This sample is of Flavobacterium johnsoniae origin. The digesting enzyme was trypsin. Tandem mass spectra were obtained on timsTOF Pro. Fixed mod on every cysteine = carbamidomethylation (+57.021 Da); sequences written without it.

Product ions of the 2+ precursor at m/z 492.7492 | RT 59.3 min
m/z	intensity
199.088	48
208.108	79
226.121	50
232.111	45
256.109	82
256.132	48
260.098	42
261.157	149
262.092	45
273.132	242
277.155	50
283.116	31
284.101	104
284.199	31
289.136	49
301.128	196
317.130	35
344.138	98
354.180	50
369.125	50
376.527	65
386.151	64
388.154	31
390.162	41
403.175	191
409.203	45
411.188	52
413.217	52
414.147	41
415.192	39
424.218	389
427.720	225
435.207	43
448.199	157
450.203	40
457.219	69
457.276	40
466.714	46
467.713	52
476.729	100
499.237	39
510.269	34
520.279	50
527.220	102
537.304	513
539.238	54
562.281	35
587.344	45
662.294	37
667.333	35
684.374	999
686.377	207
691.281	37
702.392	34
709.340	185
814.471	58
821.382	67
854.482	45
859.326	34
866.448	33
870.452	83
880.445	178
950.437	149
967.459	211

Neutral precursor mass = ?
983.484 Da, the result of (m/z minus 1.00728) times 2.

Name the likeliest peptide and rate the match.
NWFLYNK, confident, 99%

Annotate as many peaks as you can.
261.157 = y2, 424.218 = y3, 537.304 = y4, 684.374 = y5, 870.452 = y6, 301.128 = b2, 448.199 = b3, 520.279 = y4-NH3, 283.116 = b2-H2O, 284.101 = b2-NH3, 273.132 = a2, 277.155 = int. LY

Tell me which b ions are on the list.
b2 and b3.